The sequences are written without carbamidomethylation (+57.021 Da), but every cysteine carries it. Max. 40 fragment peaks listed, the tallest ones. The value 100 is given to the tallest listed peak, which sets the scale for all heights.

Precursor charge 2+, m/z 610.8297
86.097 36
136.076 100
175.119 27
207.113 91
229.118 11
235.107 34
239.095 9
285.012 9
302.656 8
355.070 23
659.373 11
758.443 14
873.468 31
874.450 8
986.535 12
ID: AYLDVEEIIR
Confidence: almost certain
Could also be: -
Monoisotopic mass: 1219.6449 Da
Bond coverage: 5 of 9
Measured neutral mass: 1219.645 Da
Residues whose order the peaks leave open: A1-Y2, E6-I9
What each peak is:
ion	m/z
imm. L/I	86.10
imm. Y	136.08
y1	175.12
a2	207.11
internal-LD	229.12
b2	235.11
y5	659.37
y6	758.44
y7	873.47

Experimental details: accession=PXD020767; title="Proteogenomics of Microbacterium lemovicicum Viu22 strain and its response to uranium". Organism: Microbacterium sp. LEw-1055. Recorded for this sample: strain: Viu22. The enzyme used for digestion was trypsin. Tandem mass spectra were obtained on Q Exactive HF.